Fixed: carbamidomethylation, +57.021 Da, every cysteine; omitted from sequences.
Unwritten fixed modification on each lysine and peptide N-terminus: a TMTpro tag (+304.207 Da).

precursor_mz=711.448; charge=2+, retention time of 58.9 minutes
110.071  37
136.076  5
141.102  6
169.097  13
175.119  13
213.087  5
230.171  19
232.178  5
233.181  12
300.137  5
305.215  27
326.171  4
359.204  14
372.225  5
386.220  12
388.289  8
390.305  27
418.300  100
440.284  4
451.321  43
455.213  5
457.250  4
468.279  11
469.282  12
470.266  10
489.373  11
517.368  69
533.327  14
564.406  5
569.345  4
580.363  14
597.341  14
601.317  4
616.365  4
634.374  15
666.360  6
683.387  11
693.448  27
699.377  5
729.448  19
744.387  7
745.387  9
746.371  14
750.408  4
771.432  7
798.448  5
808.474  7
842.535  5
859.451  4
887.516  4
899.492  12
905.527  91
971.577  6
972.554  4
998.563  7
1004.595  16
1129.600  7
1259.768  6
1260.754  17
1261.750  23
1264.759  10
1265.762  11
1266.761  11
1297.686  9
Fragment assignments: {"y1": 451.321, "y2": 580.363, "y3": 693.448, "y4": 808.474, "y5": 905.527, "y6": 1004.595, "b1": 418.300, "b2": 517.368, "b4": 729.448, "b5": 842.535, "b6": 971.577, "y5-H2O": 887.516, "a1": 390.305, "a2": 489.373, "PD internal": 213.087, "PDL internal": 326.171, "PDLE internal": 455.213, "whole tag": 305.215}
Ranking:
* LVPDLEK (prob. 85%)
* IVPDIEK (prob. 10%)
The sequence fits with Ile and with Leu.
Modifications: only the fixed ones; Theoretical neutral mass: 1420.8787 Da; Share of listed intensity explained: 52%; Bond coverage: 6 of 6; Residues the ladder does not order: none

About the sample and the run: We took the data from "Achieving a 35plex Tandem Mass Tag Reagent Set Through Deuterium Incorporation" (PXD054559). Origin (species): Homo sapiens. Enzymatic digestion was performed using trypsin. Fragmentation | HCD.